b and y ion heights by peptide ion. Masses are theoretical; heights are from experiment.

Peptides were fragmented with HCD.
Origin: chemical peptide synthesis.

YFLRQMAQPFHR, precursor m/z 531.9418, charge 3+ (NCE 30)
```
  175.119:140 [y1]
  278.653:220 [y4^2]
  311.139:70 [b2]
  312.178:50 [y2]
  354.695:30 [b5^2]
  420.215:40 [b6^2]
  455.734:40 [b7^2]
  459.246:100 [y3]
  519.763:10 [b8^2]
  556.299:1000 [y4]
  580.324:20 [b4]
  585.801:50 [y9^2]
  642.343:390 [y10^2]
  684.358:110 [y5]
  708.383:90 [b5]
  715.877:300 [y11^2]
  755.395:60 [y6]
  839.423:100 [b6]
  910.460:320 [b7]
  1038.519:130 [b8]
```

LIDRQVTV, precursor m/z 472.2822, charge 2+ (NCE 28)
```
  118.086:300 [y1]
  219.134:540 [y2]
  227.175:170 [b2]
  313.685:150 [b5^2]
  359.198:350 [y6^2]
  363.219:50 [b6^2]
  413.743:210 [b7^2]
  415.740:110 [y7^2]
  602.362:70 [y5]
  626.362:290 [b5]
  717.389:1000 [y6]
  725.430:740 [b6]
  826.478:350 [b7]
  830.473:260 [y7]
```

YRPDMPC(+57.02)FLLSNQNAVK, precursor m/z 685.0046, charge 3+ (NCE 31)
```
  147.113:240 [y1]
  159.113:40 [y3^2]
  246.181:80 [y2]
  317.218:70 [y3]
  320.172:70 [b2]
  380.676:40 [b6^2]
  431.261:50 [y4]
  460.691:190 [b7^2]
  532.251:240 [b4]
  534.226:290 [b8^2]
  559.320:90 [y5]
  590.768:160 [b9^2]
  647.310:40 [b10^2]
  663.292:550 [b5]
  673.363:190 [y6]
  760.395:1000 [y7]
  873.479:690 [y8]
  920.375:370 [b7]
  986.563:230 [y9]
  1067.444:510 [b8]
  1133.631:120 [y10]
  1180.528:250 [b9]
  1293.662:50 [y11]
```

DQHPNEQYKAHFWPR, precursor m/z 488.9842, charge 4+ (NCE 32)
```
  175.119:380 [y1]
  244.093:170 [b2]
  272.172:1000 [y2]
  296.627:30 [b5^2]
  303.163:140 [y4^2]
  361.149:100 [b6^2]
  368.863:30 [y8^3]
  371.693:290 [y5^2]
  381.152:430 [b3]
  407.211:190 [y6^2]
  450.206:30 [b11^3]
  458.251:670 [y3]
  471.259:270 [y7^2]
  478.204:60 [b4]
  492.577:30 [y11^3]
  524.928:800 [y12^3]
  552.791:450 [y8^2]
  570.615:310 [y13^3]
  592.247:120 [b5]
  605.319:620 [y4]
  616.820:70 [y9^2]
  674.805:110 [b11^2]
  681.341:120 [y10^2]
  721.290:120 [b6]
  738.363:270 [y11^2]
  742.378:290 [y5]
  748.339:40 [b12^2]
  786.889:180 [y12^2]
  813.415:330 [y6]
  849.349:30 [b7]
  941.510:90 [y7]
  1104.574:20 [y8]
```

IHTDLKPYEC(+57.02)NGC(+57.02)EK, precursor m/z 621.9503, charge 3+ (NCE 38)
```
  147.113:220 [y1]
  251.150:1000 [b2]
  276.155:80 [y2]
  352.198:80 [b3]
  436.186:210 [y3]
  467.225:260 [b4]
  493.208:260 [y4]
  578.724:190 [y9^2]
  580.309:40 [b5]
  607.250:160 [y5]
  642.771:110 [y10^2]
  699.313:60 [y11^2]
  767.281:350 [y6]
  807.350:180 [y13^2]
  896.324:280 [y7]
  1059.387:290 [y8]
  1156.440:950 [y9]
```

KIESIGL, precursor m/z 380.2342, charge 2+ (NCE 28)
```
  132.102:620 [y1]
  189.123:1000 [y2]
  242.186:60 [b2]
  302.207:30 [y3]
  371.229:120 [b3]
  389.239:20 [y4]
  458.261:210 [b4]
  571.345:360 [b5]
  628.366:390 [b6]
```

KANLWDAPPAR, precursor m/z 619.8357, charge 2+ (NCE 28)
```
  175.119:140 [y1]
  200.139:170 [b2]
  314.182:100 [b3]
  343.209:60 [y3]
  427.266:200 [b4]
  440.262:490 [y4]
  511.299:1000 [y5]
  613.346:160 [b5]
  626.326:630 [y6]
  728.373:420 [b6]
  799.410:200 [b7]
  812.405:990 [y7]
  925.489:230 [y8]
  1039.532:420 [y9]
  1064.552:60 [b10]
  1110.569:440 [y10]
```

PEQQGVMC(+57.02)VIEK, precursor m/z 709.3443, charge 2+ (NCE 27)
```
  147.113:380 [y1]
  227.103:780 [b2]
  276.155:470 [y2]
  355.161:780 [b3]
  389.239:370 [y3]
  483.220:400 [b4]
  596.297:360 [y10^2]
  648.339:320 [y5]
  779.379:790 [y6]
  935.469:1000 [y8]
  1063.527:590 [y9]
  1142.533:160 [b10]
  1191.586:540 [y10]
  1320.629:170 [y11]
```